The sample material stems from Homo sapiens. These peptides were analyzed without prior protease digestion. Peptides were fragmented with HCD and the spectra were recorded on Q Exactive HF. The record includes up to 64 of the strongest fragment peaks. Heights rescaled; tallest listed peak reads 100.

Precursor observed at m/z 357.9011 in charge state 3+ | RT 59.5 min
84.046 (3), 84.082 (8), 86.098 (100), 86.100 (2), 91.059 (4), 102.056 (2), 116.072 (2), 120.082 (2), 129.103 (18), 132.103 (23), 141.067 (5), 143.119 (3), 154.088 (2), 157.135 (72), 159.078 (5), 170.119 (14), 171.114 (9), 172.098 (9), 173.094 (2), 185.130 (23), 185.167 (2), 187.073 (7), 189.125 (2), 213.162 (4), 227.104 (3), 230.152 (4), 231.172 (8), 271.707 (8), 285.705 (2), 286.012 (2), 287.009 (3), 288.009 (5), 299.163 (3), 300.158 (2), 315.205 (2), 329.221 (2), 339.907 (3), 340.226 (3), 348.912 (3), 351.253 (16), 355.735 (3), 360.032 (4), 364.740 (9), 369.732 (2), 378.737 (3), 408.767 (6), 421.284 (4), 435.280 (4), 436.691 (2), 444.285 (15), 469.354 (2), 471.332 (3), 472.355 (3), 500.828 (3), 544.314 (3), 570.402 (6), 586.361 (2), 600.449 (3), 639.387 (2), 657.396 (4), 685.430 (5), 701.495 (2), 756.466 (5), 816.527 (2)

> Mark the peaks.
132.103 y1 +L
231.172 y2 +V
472.355 y4 +KI
600.449 y5 +K
701.495 y6 +T
351.253 y6++
816.527 y7 +D
408.767 y7++
444.285 y8++ +A
500.828 y9++ +L
185.130 b2 +AL
213.162 y2-H2O
435.280 y8-H2O++
157.135 a2
159.078 int(AD-CO)
187.073 int(AD)
230.152 int(TK)
300.158 int(LAD)
469.354 int(KKIV)
471.332 int(TKKI)
84.082 imm. K-NH3
86.098 imm. L/I

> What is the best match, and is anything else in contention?
* ALADTKKIVL (0.99)

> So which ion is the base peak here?
The annotation at m/z 86.098 is imm. L/I, which stands for the immonium ion of leucine or isoleucine.

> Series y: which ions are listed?
y1, y2, y4, y5, y6, y7, y8 and y9.

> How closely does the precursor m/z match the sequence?
That is an error of +10.7 ppm, since the calculated m/z is 357.8973.